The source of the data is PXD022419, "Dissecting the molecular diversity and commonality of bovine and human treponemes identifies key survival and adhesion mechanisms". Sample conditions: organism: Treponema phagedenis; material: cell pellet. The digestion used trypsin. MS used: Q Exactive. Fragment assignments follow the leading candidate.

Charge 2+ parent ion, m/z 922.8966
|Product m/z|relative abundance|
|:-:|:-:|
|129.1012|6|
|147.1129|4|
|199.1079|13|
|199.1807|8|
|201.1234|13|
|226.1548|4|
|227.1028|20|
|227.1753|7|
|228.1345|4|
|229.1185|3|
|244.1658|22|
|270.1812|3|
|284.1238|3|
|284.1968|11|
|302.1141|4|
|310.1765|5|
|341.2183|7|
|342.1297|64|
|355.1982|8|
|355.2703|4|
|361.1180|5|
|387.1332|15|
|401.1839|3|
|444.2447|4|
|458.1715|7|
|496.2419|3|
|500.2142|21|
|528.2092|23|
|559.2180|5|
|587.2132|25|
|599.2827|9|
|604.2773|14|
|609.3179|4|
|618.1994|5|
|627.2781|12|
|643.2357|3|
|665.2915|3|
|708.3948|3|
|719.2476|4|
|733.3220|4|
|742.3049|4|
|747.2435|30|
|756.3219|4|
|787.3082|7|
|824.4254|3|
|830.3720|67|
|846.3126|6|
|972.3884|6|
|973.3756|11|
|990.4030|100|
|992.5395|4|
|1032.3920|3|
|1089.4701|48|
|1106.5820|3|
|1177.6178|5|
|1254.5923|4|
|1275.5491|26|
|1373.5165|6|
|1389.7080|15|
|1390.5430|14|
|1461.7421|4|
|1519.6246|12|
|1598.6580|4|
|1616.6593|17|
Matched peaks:
y(1)	147.1129
y(2)	244.1658
y(4)	444.2447
y(5)	604.2773
y(6)	733.3220
y(7)	830.3720
y(8)	990.4030
y(9)	1089.4701
y(10)	1275.5491
y(12)	1519.6246
y(13)	1616.6593
b(2)	229.1185
b(6)	756.3219
y(1)-H2O	129.1012
y(2)-H2O	226.1548
y(3)-H2O	355.1982
y(8)-H2O	972.3884
y(8)-NH3	973.3756
y(13)-H2O	1598.6580
a(2)	201.1234
int. PE-CO	199.1079
int. PE	227.1028
int. DW	302.1141
int. PED	342.1297
int. EC[+57.0215]A	361.1180
int. C[+57.0215]PE	387.1332
int. DWV	401.1839
int. PEC[+57.0215]A	458.1715
int. PEDW	528.2092
int. PEC[+57.0215]AE	587.2132
int. PEDWV	627.2781
int. PEDWVC[+57.0215]	787.3082
Matches:
1. DLPEDWVC[+57.0215]PEC[+57.0215]AEPK, 99%
PTMs: carbamidomethylation on C8 and carbamidomethylation on C11 | Elemental formula: C79H117N19O28S2 | Theoretical neutral mass: 1843.7757 Da | Precursor mass error: +1.6 ppm | Backbone bonds with an ion: 11 of 14 | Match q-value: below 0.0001 | Residues whose order the peaks leave open: D1-L2, E4-D5, A12-E13